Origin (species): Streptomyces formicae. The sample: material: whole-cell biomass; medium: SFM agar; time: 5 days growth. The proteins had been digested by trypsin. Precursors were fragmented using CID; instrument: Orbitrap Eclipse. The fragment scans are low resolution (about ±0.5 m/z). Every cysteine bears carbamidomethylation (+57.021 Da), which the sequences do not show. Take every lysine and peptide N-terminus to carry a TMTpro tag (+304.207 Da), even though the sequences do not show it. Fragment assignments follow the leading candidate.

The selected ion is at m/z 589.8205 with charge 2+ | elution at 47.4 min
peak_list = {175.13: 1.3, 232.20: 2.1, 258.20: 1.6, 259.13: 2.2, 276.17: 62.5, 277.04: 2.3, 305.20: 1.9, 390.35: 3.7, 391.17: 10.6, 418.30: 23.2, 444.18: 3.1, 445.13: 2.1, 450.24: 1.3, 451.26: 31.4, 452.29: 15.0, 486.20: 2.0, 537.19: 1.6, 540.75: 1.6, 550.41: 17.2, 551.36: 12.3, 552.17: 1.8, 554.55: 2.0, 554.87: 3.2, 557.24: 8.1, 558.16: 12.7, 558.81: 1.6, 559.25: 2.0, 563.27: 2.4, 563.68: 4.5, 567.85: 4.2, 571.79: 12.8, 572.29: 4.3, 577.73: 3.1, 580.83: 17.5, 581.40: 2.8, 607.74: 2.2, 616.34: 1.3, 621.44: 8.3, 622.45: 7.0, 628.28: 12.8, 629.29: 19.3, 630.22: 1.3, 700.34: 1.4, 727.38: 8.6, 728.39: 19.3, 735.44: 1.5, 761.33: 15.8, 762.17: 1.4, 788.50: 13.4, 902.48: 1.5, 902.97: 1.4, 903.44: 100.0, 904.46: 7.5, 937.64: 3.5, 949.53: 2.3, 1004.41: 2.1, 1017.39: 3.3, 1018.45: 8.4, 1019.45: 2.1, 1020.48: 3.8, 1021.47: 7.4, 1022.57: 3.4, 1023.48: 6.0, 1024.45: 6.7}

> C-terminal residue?
The residue is arginine (R).

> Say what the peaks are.
| m/z | ion |
|---|---|
| 175.13 | y1 |
| 276.17 | y2 |
| 391.17 | y3 |
| 563.27 | y5 |
| 761.33 | y7 |
| 418.30 | b1 |
| 788.50 | b5 |
| 903.44 | b6 |
| 1004.41 | b7 |
| 259.13 | y2-17 |
| 390.35 | a1 |
| 580.83 | prec-18^2 |
| 762.17 | y7 isotope |
| 904.46 | b6 isotope |

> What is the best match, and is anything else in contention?
LPTGDDTR
Conf.: 0.99

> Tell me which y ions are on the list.
y1, y2, y3, y5 and y7.

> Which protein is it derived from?
Branched-chain amino acid ABC transporter, amino acid-binding protein (KY5_1964, A0A291Q5U5), residues 353 to 360.